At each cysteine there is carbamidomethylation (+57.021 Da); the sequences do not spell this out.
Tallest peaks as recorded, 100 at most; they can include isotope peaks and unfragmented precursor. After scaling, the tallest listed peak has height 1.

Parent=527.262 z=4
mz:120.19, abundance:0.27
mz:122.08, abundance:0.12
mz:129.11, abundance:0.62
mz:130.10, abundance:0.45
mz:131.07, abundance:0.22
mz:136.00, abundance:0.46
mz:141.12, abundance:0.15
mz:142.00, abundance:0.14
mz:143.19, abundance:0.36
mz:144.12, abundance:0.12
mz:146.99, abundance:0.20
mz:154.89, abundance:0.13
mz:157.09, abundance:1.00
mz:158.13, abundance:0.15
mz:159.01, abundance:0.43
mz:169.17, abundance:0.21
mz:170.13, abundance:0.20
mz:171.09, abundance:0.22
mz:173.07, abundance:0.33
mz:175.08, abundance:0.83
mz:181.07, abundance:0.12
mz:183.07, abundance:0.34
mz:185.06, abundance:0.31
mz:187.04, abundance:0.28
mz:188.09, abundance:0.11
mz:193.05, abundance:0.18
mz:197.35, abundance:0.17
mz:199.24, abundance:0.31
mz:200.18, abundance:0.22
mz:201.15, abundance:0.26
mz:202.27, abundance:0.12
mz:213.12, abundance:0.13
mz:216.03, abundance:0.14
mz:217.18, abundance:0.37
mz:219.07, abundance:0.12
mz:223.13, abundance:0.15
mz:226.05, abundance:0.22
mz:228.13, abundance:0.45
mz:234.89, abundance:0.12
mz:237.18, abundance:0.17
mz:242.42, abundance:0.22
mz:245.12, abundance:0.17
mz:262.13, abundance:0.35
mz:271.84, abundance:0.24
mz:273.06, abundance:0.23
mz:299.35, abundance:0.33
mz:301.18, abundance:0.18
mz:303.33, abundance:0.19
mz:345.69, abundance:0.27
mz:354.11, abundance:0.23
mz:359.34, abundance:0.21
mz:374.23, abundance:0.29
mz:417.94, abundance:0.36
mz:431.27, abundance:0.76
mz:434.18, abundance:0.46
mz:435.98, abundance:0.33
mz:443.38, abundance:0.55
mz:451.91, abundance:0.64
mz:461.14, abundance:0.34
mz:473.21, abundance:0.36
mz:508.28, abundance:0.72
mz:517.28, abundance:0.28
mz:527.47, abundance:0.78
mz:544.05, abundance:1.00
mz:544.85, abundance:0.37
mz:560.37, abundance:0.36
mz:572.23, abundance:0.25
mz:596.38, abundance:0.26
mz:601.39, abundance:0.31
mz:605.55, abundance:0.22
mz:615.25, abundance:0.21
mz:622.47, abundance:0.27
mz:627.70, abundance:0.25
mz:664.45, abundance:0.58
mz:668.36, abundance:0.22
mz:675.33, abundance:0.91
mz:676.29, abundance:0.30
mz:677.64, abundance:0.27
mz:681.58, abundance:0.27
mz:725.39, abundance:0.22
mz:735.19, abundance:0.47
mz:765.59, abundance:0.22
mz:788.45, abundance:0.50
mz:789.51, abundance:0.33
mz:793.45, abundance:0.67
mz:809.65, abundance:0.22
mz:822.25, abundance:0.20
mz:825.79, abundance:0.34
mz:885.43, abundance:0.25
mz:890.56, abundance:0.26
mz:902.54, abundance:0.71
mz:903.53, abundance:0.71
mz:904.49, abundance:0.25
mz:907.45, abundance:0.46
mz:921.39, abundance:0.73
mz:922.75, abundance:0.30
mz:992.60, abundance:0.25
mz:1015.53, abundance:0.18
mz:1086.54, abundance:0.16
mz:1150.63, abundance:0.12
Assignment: VGYHDYEGVALNLDEQKR (prob. 99%)
Modified residues: none
Chemical formula: C92H140N26O31
Share of listed intensity explained: 31%
Neutral mass: 2105.019 Da
Order taken from the database: V1-G2, Y3-H4, Y6-G8, L11-N12
Ions assigned:
m/z 175.08: y1
m/z 303.33: y2
m/z 431.27: y3
m/z 560.37: y4
m/z 675.33: y5
m/z 788.45: y6
m/z 1015.53: y8
m/z 508.28: y8++
m/z 1086.54: y9
m/z 544.05: y9++
m/z 825.79: y14++
m/z 157.09: b2
m/z 572.23: b5
m/z 921.39: b8
m/z 461.14: b8++
m/z 129.11: a2
m/z 902.54: y7 or b16++
m/z 136.00: imm. Y
m/z 676.29: y5 isotope

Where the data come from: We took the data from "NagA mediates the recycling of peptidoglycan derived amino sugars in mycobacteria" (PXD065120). Sampled organism(s): Mycolicibacterium smegmatis. Sample details: material: whole cells; medium: Middlebrook 7H9; time: mid-exponential phase (OD600 0.8); genotype: nagA deletion mutant. Proteolysis was carried out with trypsin. Spectra were acquired on Orbitrap Fusion. Fragment masses are of low resolution, good to about 0.5 m/z.